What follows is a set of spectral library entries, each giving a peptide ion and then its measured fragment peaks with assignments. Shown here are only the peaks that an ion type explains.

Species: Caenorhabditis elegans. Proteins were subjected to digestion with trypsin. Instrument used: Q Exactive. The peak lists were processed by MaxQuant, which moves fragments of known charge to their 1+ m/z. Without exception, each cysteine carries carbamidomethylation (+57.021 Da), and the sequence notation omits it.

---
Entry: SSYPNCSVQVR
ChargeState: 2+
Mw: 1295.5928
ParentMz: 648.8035
productMz: [175.118, 212.103, 251.102, 257.160, 320.122, 402.245, 501.315, 561.772, 588.347, 748.380, 862.421, 959.470]
ab: [5, 2, 2, 4, 4, 3, 3, 7, 3, 15, 4, 100]
ion: ["y1", "int. PN", "int. SY", "y2-NH3", "b3-H2O", "y3", "y4", "y9++", "y5", "y6", "y7", "y8"]
Reliability: 99%